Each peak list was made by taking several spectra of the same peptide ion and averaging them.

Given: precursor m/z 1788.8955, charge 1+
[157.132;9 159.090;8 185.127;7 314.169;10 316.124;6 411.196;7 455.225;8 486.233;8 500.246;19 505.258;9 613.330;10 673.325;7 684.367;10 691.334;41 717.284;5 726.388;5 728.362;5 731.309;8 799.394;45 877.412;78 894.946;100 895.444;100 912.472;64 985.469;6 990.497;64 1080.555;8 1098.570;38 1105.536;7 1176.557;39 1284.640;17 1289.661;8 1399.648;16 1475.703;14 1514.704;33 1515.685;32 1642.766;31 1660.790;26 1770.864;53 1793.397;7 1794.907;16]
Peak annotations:
mz,ion
505.26,y4
691.33,y5 +W
877.41,y6 +W
990.50,y7 +I
1105.54,y8 +D
1176.56,y9 +A
1289.66,y10 +L
1475.70,y11 +W
185.13,b2 +AL
314.17,b3 +E
500.25,b4 +W
613.33,b5 +L
684.37,b6 +A
799.39,b7 +D
912.47,b8 +I
1098.57,b9 +W
1284.64,b10 +W
1399.65,b11 +D
1514.70,b12 +D
1642.77,b13 +K
1080.56,b9-H2O
157.13,a2
1770.86,precursor-H2O
316.12,EW internal
486.23,WLAD internal
159.09,immonium W
1515.69,b12+i
Possible peptides: {"ALEWLADIWWDDKK": "very strong, 99%"}
Formula: C86H121N19O23; Intensity explained: 69%

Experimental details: Acquired with HCD fragmentation.